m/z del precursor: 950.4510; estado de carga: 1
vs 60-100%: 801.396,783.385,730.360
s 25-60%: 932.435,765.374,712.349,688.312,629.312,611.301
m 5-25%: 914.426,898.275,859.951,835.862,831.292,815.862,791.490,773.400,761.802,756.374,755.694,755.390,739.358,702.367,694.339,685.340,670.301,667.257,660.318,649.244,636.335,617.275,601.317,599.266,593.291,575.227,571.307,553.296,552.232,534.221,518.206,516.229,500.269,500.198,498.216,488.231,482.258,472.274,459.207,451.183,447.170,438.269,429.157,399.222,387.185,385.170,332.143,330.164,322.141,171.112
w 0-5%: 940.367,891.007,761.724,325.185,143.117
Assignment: GLIDTETAM - firm, 99%
Modifications: none | Elemental formula: C39H67N9O16S | Calculated mass: 949.4426 Da | Mass error: +1.1 ppm | Share of listed intensity explained: 62% | Protein: 11-beta-hydroxysteroid dehydrogenase 1 (HSD11B1, P28845) | Order taken from the database: G1-L2
Annotated peaks: 322.141: y3, 451.183: y4, 552.232: y5, 667.257: y6, 171.112: b2, 399.222: b4, 500.269: b5, 629.312: b6, 730.360: b7, 801.396: b8, 534.221: y5-H2O, 649.244: y6-H2O, 482.258: b5-H2O, 611.301: b6-H2O, 712.349: b7-H2O, 783.385: b8-H2O, 143.117: a2, 472.274: a5, 601.317: a6, 702.367: a7, 773.400: a8, 932.435: parent-H2O, 330.164: internal-IDT, 332.143: internal-TET, 447.170: internal-DTET, 459.207: internal-IDTE

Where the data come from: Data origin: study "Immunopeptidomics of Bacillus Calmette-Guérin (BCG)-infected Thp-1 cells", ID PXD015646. Recorded for this sample: organism: Homo sapiens infected with Mycobacterium bovis BCG; strain: THP-1; material: macrophage-like cells (PMA-differentiated); treatment: infection with BCG-GFP; extract: HLA class I-bound peptides (W6/32 immunoprecipitation); fraction: pooled odd HPLC fractions. These are peptides measured without any protease digest. Mass spectrometer used: Orbitrap Fusion Lumos.